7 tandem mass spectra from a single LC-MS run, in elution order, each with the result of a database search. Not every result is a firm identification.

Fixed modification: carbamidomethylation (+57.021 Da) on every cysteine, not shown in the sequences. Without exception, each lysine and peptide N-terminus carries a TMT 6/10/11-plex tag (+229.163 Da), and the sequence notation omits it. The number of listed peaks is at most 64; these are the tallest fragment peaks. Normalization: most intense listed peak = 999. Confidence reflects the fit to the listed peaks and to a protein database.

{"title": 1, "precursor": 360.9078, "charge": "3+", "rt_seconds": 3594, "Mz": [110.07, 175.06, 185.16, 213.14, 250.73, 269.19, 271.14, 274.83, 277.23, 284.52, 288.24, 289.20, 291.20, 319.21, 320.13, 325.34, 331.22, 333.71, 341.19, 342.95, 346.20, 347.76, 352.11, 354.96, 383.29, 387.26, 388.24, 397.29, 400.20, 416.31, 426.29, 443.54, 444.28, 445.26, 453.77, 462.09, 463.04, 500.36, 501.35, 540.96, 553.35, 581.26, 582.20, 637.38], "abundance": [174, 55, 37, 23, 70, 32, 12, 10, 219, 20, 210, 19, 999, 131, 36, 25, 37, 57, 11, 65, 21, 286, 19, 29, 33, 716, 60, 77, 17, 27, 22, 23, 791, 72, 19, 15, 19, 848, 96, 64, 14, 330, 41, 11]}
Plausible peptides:
- TLHLVLR - very strong
Molecular formula: C47[13C]4H90N13[15N]O11; Calculated mass: 1079.7018 Da; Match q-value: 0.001; Observed mass: 1079.702 Da
Fragment matches:
291.20,b3^2
500.36,y4
444.28,b2
387.26,y3
581.26,b3
347.76,b4^2
288.24,y2
110.07,immonium H
319.21,y5^2
501.35,y4+i
397.29,b5^2
445.26,b2+i
175.06,y1
582.20,b3+i
331.22,b1
416.31,a2
426.29,b2-H2O
637.38,y5

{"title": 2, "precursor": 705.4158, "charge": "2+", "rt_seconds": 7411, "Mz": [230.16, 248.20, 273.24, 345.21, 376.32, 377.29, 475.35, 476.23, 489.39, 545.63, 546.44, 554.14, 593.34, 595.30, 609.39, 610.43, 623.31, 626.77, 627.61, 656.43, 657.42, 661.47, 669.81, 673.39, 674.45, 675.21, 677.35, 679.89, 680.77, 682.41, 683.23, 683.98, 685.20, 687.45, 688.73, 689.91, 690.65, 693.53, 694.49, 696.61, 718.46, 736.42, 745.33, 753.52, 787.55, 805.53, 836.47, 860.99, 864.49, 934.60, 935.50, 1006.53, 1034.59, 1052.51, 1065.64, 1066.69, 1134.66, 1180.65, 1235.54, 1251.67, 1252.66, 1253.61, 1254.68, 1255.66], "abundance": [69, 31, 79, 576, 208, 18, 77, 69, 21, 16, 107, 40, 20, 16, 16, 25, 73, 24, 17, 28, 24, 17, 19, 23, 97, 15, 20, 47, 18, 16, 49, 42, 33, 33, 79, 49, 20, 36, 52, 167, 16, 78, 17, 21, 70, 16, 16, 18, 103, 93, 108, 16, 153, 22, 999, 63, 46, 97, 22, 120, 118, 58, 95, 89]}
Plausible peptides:
- N[Deamidated]MFLQAVK - very strong
Molecular formula: C59[13C]8H110N12[15N]2O16S; Calculated mass: 1408.8154 Da; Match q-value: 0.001; Observed mass: 1408.817 Da
Fragment matches:
1065.64,y7
345.21,b1
376.32,y1
696.61,p-H2O^2
1034.59,b7
935.50,b6
546.44,y3
864.49,b5
674.45,y4
934.60,y6
736.42,b4
475.35,y2
623.31,b3
787.55,y5
476.23,b2
1066.69,y7+i
656.43,y4-H2O
377.29,y1+i
595.30,a3

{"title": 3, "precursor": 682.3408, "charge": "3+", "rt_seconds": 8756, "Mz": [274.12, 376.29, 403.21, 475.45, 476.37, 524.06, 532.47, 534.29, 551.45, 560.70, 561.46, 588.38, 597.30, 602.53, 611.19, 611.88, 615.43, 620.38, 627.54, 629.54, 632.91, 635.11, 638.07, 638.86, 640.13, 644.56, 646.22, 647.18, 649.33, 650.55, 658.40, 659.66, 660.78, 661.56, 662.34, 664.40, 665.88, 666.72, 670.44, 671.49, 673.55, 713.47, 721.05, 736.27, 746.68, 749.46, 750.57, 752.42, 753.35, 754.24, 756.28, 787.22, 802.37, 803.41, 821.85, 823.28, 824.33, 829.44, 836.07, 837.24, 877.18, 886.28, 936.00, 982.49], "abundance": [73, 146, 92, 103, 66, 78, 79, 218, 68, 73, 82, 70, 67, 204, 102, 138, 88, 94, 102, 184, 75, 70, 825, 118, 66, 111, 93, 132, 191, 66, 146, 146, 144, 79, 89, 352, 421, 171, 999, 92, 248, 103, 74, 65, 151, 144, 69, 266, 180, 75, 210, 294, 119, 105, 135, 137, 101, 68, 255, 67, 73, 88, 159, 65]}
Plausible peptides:
- DIEASGFNGTAAFMEVR at M+1 - moderate
- DIEASGFN[Deamidated]GTAAFMEVR - very weak
The extra dalton could be deamidation or an isotope peak.
Observed mass: 2044.001 Da (M+1 peak)
Fragment matches (first sequence):
638.07,b11-H2O^2
664.40,y5-NH3
752.42,y6
673.55,b12-H2O^2
534.29,y4
756.28,b13^2
602.53,b10-H2O^2
658.40,b4
823.28,y7
647.18,b11^2
802.37,b6
611.19,b10^2
403.21,y3
886.28,b15^2
532.47,b8^2
560.70,b9^2
274.12,y2

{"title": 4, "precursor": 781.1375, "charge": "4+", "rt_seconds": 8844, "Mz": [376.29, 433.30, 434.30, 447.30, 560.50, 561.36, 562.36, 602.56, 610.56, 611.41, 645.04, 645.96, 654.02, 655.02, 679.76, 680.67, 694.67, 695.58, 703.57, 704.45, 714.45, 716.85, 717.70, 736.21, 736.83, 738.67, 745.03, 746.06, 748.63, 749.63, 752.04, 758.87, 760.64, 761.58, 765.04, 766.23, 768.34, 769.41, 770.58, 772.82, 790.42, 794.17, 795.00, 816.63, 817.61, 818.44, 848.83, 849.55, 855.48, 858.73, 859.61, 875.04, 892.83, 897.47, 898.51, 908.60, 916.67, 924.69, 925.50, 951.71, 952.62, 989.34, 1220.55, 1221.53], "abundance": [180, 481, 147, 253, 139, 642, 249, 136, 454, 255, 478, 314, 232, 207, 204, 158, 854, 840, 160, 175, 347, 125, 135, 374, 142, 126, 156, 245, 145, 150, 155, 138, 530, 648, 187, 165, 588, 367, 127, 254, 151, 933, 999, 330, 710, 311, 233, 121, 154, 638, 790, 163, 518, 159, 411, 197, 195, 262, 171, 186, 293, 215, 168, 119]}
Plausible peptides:
- ADEMLSEDVSVEPEGDQGLESLQGK at M+1 - strong
Molecular formula: C125[13C]8H216N30[15N]2O51S; Calculated mass: 3119.5222 Da; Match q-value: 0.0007; Observed mass: 3120.521 Da (M+1 peak)
Fragment matches:
794.17,y13^2
761.58,y5
561.36,y3
858.73,y14^2
768.34,b12^2
433.30,y2
816.63,b13^2
562.36,y3+i
951.71,y16^2
376.29,y1
434.30,y2+i
758.87,b12-H2O^2

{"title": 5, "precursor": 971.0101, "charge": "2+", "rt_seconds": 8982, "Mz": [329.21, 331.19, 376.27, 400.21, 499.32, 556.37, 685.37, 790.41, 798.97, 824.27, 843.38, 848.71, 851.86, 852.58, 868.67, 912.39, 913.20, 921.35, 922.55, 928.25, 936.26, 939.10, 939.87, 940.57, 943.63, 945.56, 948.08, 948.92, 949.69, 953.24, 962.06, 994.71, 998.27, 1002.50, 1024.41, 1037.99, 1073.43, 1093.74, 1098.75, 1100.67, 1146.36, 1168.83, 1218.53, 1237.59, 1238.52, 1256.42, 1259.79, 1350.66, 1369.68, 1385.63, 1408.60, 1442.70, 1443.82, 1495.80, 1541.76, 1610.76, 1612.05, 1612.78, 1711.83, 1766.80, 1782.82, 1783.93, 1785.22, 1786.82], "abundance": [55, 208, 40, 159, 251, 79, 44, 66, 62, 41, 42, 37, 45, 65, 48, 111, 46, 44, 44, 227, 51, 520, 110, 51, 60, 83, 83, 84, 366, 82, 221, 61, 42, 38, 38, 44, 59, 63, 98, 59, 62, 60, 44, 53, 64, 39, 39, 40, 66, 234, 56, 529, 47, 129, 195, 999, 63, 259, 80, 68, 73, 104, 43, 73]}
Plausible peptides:
- VAVGPNTVMSFYN[Deamidated]GVR - very strong
Molecular formula: C84[13C]4H138N21[15N]O25S; Calculated mass: 1940.0029 Da; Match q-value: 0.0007; Observed mass: 1940.006 Da
Fragment matches:
1610.76,b13
1442.70,y13
949.69,b8-H2O
1612.78,y15
499.32,b3
1385.63,y12
962.06,p-H2O^2
331.19,y3
1541.76,y14
400.21,b2
1495.80,b12
1098.75,b9
556.37,b4
1766.80,b15
1073.43,y9
329.21,b1
1443.82,y13+i
843.38,y7

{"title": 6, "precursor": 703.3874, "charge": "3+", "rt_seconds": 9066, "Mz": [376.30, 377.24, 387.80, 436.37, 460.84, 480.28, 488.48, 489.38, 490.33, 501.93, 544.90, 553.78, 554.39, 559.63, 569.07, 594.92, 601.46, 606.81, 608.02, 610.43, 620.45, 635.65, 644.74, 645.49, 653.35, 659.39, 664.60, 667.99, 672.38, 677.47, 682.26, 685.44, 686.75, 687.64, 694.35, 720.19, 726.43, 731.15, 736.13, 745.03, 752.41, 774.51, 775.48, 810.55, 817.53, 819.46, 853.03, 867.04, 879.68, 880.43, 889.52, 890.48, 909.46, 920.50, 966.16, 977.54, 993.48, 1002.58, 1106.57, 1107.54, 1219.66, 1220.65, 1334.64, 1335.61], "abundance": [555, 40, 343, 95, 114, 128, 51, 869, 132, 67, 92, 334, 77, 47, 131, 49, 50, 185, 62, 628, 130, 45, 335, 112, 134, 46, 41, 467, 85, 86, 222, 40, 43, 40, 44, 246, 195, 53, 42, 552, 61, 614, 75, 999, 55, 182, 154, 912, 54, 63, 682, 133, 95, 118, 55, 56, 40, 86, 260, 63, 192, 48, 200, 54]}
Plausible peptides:
- VTNGAFTGEIS[Formyl]PGMIK - strong
Molecular formula: C88[13C]8H156N20[15N]2O28S; Calculated mass: 2107.1389 Da; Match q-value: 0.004; Observed mass: 2107.140 Da
Fragment matches:
810.55,b14^2
867.04,b15^2
489.38,y2
889.52,y6
610.43,b10^2
774.51,y5
376.30,y1
745.03,b13^2
667.99,b11^2
387.80,y5^2
553.78,b9^2
1106.57,b9
1334.64,b11
1219.66,b10
819.46,b6
490.33,y2+i
620.45,y3
480.28,b8-H2O^2
920.50,b7
460.84,b7^2
544.90,b9-H2O^2
677.47,y4
1002.58,y7
672.38,b5
775.48,y5+i
501.93,y7^2
1107.54,b9+i
977.54,b8
1335.61,b11+i
594.92,y9^2
1220.65,b10+i
377.24,y1+i

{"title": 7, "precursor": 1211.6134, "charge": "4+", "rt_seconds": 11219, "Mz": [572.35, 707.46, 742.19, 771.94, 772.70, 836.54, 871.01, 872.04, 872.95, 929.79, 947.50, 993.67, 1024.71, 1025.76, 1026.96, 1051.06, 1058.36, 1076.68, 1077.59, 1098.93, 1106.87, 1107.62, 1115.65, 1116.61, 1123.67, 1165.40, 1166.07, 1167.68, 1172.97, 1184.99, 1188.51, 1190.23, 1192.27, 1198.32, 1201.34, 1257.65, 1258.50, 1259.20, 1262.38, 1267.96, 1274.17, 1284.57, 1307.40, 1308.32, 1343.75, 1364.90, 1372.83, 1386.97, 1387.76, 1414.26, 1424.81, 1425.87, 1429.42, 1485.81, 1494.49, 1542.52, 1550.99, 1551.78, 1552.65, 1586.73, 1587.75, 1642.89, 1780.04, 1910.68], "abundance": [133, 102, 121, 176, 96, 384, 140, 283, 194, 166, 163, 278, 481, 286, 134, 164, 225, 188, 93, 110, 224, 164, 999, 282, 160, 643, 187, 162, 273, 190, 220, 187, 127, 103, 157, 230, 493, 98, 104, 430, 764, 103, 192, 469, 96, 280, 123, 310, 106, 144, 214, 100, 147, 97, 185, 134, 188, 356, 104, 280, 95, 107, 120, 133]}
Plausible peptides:
- LQAYLEEHAEEEANEEDVLGDETEEEETKPIELPVK at M+1 - strong
- LQAYLEEHAEEEAN[Deamidated]EEDVLGDETEEEETKPIELPVK - very weak
The extra dalton could be deamidation or an isotope peak.
Molecular formula: C202[13C]12H336N45[15N]3O78; Calculated mass: 4841.4115 Da; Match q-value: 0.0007; Observed mass: 4842.424 Da (M+1 peak)
Fragment matches (first sequence):
1115.65,b17^2
1165.40,b18^2
1024.71,y7
836.54,b12^2
1551.78,b25^2
1386.97,b32^3
1025.76,y7+i
872.04,b13^2 or y19^3
1364.90,y20^2 or y8-NH3
1586.73,y24^2
993.67,b15^2
1257.65,y18^2
1307.40,y19^2
1076.68,b7
1550.99,y23^2
771.94,b11^2
947.50,b6
1201.34,y17^2
1429.42,y21^2
871.01,y11^2
572.35,y3
742.19,y9^2
1780.04,y27^2
1284.57,b9
707.46,b10^2
1343.75,b31^3
1077.59,b7+i

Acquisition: The sample under study is from Homo sapiens. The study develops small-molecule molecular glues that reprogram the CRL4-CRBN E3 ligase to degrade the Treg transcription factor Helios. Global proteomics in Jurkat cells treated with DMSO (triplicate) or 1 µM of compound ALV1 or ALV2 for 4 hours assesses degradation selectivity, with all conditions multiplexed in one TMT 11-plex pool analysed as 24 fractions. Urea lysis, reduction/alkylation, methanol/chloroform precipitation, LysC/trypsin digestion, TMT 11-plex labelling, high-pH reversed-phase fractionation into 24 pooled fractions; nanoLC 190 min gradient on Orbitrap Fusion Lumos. Sample conditions: run type: fraction series; strain: Jurkat; material: cells; health: T-cell acute lymphoblastic leukemia cell line; time: 4 hours; tmt channels: vehicle (DMSO) x3, ALV1 1 µM, ALV2 1 µM; fraction: 2. Proteolytic enzyme: trypsin. Tandem mass spectra were obtained on Orbitrap Fusion Lumos by means of CID fragmentation. The fragment scans are low resolution (about ±0.5 m/z).